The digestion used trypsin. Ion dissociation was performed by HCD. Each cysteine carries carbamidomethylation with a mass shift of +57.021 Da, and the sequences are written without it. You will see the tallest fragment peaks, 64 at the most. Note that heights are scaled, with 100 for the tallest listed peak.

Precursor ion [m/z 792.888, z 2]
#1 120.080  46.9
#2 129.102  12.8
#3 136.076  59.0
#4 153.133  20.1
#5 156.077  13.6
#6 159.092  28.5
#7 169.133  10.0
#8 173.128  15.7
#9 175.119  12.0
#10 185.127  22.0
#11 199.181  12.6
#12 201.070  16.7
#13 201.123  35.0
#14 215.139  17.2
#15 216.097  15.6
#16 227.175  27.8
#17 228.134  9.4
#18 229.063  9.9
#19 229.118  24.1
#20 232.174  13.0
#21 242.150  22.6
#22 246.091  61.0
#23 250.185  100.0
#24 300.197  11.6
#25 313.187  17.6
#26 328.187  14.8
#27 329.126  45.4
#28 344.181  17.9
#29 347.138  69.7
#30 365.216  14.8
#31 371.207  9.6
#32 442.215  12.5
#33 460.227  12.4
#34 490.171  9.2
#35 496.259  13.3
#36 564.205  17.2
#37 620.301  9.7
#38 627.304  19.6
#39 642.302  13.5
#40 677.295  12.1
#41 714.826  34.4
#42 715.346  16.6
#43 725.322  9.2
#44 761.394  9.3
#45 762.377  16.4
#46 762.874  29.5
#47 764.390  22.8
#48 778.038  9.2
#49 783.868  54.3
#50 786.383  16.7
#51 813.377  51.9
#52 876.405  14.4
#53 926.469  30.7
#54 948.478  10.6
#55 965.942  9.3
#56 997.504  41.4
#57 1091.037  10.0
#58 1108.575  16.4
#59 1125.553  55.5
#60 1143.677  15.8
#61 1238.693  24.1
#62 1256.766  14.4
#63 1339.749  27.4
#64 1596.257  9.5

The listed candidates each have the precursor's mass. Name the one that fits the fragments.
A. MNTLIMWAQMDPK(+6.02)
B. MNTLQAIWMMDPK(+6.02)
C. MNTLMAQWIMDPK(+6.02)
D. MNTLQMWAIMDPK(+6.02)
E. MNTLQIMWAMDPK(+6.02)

Which one? B, MNTLQAIWMMDPK(+6.02).

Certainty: 0.99
Peak labels:
153.133	y1
159.092	W immonium
185.127	AI internal
215.139	TL internal
216.097	NT internal
229.063	b2-17
232.174	y2-18
242.150	LQ internal
246.091	b2
250.185	y2
313.187	LQA internal
329.126	b3-18
347.138	b3
365.216	y3
371.207	AIW internal
442.215	b4-18
460.227	b4
496.259	y4
564.205	WMMD internal
627.304	y5
642.302	b6-17
783.868	parent-18^2
813.377	y6
926.469	y7
997.504	y8
1125.553	y9